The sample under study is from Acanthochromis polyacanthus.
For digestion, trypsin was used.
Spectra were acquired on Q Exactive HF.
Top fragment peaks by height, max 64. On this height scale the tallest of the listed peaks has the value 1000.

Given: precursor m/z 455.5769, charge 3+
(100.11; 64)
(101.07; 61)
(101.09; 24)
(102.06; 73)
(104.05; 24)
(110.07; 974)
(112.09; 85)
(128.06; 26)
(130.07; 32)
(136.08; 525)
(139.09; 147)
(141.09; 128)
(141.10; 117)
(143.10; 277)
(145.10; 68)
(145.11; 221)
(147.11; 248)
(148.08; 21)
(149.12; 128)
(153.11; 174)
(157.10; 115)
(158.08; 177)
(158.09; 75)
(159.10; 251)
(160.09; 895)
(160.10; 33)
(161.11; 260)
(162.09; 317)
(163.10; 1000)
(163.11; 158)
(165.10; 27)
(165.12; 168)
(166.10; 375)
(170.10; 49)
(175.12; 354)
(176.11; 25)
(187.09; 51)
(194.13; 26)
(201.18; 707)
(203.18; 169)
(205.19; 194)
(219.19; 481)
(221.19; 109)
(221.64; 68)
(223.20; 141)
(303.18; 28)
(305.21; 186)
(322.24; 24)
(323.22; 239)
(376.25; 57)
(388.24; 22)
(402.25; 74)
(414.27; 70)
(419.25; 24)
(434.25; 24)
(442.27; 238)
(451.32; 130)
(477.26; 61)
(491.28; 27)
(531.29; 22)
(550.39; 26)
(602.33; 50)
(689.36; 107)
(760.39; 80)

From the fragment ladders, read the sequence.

Precursor m/z = 455.5769, charge = 3+, neutral mass = 1363.709 Da.

From the C-terminus, the y series, with water plus one proton (19.018) as its origin:
y1 175.12: +156.10 = R
y(n) 303.18: +128.06 = a mass that would fit Q, or A + G
y(n) 402.25: +99.07 = V
y(n) 531.29: +129.04 = E
y(n) 602.33: +71.04 = A
y(n) 689.36: +87.03 = S
y(n) 760.39: +71.03 = A
Last y ion to MH+: 604.33 = a mass that would fit H + Y, or N + W, after taking off the terminal +304.21

Combined: <gap 604.33>ASAEV<gap 128.06>R. These steps give only the mass of each gap.

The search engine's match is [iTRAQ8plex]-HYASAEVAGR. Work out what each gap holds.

604.33: [iTRAQ8plex]-HY, 604.328 by calculation
128.06: AG, 128.059 by calculation
Whole peptide: calculated 1363.715 Da, measured 1363.709.

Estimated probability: 99%
What each peak is:
* 102.06 = imm. E
* 110.07 = imm. H
* 112.09 = imm. R-NH3
* 136.08 = imm. Y
* 158.09 = y1-NH3
* 175.12 = y1
* 221.64 = b1++
* 303.18 = y3
* 305.21 = tag ion
* 402.25 = y4
* 414.27 = a1
* 442.27 = b1
* 531.29 = y5
* 602.33 = y6
* 689.36 = y7
* 760.39 = y8